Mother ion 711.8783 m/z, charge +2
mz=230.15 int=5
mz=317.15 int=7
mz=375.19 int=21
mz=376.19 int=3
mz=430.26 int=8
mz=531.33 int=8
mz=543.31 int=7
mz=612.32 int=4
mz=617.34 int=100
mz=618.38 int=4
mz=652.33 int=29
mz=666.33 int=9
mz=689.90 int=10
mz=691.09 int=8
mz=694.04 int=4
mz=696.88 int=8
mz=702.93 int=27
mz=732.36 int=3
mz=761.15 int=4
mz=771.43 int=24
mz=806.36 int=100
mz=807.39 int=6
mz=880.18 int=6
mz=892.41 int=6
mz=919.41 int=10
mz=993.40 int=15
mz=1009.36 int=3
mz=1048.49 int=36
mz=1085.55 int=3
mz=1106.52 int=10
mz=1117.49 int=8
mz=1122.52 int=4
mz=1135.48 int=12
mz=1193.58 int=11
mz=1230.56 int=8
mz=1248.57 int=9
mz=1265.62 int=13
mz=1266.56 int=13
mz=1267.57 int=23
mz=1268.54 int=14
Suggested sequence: (tmt)-SLTC(cam)DLESLR
P(correct): 0.99
Matched intensity: 66%; Backbone bonds with an ion: 9 of 9; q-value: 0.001
Ion assignments: 317.15 is b1, 375.19 is y3, 376.19 is y3 13C, 430.26 is b2, 531.33 is b3, 617.34 is y5, 618.38 is y5 13C, 702.93 is precursor-H2O^2+, 732.36 is y6, 806.36 is b5, 807.39 is b5 13C, 892.41 is y7, 919.41 is b6, 993.40 is y8, 1048.49 is b7, 1106.52 is y9, 1117.49 is b8-H2O, 1135.48 is b8, 1230.56 is b9-H2O, 1248.57 is b9

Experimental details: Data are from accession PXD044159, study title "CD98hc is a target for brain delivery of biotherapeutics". The sample was sourced from Homo sapiens. The proteins had been digested by trypsin. For these measurements the instrument was Orbitrap Fusion and fragmentation was done by CID. Fragment masses are of low resolution, good to about 0.5 m/z.